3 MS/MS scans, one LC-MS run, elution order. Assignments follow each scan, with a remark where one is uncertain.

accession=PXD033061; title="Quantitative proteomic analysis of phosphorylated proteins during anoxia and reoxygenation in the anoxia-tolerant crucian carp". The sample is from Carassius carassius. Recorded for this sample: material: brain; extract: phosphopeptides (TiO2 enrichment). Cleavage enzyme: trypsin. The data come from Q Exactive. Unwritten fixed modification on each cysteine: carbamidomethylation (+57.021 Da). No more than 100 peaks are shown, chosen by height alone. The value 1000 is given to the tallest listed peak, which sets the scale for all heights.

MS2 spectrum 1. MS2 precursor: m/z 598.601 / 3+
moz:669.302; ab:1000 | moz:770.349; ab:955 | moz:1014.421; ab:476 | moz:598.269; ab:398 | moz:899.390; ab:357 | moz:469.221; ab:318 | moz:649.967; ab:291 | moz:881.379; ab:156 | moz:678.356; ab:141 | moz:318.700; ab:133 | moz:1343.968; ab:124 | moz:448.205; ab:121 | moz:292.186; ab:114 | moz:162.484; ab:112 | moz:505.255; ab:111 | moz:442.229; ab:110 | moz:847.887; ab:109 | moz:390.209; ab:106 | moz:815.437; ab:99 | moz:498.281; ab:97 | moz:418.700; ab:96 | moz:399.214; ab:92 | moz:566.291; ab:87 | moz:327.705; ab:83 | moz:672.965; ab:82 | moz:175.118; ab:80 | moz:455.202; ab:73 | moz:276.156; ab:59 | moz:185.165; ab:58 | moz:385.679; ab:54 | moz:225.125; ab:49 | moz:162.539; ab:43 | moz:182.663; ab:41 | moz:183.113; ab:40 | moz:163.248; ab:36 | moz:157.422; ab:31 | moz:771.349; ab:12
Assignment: KRGSS(ph)IADETAEYMR [0.50]; alternatively KRGS(ph)SIADETAEYMR [0.45]
Observed mass: 1792.781 Da
Fragment assignments for the leading candidate: {"175.118": "y1", "469.221": "y3", "669.302": "y5", "770.349": "y6", "385.679": "y6^2", "899.390": "y7", "1014.421": "y8", "448.205": "b8^2", "881.379": "y7-H2O", "498.281": "b5-H3PO4", "399.214": "b8-H3PO4^2", "771.349": "y6+i"}

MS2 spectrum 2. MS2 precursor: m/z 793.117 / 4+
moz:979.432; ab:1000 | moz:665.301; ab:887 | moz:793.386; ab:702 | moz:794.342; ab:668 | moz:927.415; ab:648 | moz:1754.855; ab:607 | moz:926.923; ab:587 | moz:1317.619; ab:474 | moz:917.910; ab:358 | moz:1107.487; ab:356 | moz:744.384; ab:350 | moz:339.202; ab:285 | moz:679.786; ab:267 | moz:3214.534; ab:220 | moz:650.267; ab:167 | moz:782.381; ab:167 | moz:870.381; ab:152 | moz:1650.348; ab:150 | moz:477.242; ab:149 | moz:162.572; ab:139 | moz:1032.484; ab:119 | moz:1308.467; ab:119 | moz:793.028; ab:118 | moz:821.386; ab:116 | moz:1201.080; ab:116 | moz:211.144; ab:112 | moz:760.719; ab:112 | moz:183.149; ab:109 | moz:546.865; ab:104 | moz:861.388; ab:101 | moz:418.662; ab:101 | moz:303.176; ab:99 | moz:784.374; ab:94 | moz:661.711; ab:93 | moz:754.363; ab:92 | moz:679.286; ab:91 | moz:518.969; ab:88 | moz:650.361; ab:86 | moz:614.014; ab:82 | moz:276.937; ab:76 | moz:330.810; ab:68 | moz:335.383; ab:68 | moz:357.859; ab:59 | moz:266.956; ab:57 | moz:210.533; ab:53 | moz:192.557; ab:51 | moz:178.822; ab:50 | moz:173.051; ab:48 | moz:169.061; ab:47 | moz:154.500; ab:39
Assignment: KM(ox)S(ph)FEGAEGRPAPPTSLPLQGQEGMSSQR [0.85]
Formula: C129H210N39O48PS2
From protein: Protein prune homolog 2 (LOC113083900, A0A6P6NNN5)
Location: 47-75
Observed mass: 3168.439 Da
Fragment assignments: {"303.176": "y2", "477.242": "y4", "665.301": "y6", "979.432": "y9", "1107.487": "y10", "1317.619": "y12", "679.286": "b12^2", "870.381": "b16^2", "926.923": "b17^2", "821.386": "b16-H3PO4^2", "861.388": "b16-H2O^2", "1754.855": "b17-H3PO4", "917.910": "b17-H2O^2", "183.149": "int LP-CO", "211.144": "int LP", "339.202": "int PLQ"}

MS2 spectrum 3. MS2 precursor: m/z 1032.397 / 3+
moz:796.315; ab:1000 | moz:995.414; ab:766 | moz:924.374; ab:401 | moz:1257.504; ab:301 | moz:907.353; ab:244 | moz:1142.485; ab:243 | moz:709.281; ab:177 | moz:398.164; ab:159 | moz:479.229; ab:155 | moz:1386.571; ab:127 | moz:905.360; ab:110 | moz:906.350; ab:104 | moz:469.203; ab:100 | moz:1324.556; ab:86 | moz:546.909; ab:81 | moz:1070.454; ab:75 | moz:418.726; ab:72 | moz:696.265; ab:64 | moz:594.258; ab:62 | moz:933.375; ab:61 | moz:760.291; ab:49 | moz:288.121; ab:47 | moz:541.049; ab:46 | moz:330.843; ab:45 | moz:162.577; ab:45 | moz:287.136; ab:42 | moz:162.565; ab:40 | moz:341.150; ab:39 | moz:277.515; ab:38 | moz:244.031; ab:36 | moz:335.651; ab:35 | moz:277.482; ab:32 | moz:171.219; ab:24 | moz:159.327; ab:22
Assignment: EGTQASEGYFSQS(ph)QEEDFAQSDDCTAK [0.50]; alternatively EGTQASEGYFS(ph)QSQEEDFAQSDDCTAK [0.35]
Observed mass: 3094.169 Da
Fragment assignments for the leading candidate: {"479.229": "y4", "594.258": "y5", "709.281": "y6", "796.315": "y7", "924.374": "y8", "995.414": "y9", "1142.485": "y10", "1257.504": "y11", "1386.571": "y12", "288.121": "b3", "1070.454": "b10", "907.353": "y8-NH3", "398.164": "b4-H2O", "469.203": "b5-H2O", "905.360": "b9-H2O", "906.350": "b9-NH3", "287.136": "int GTQ"}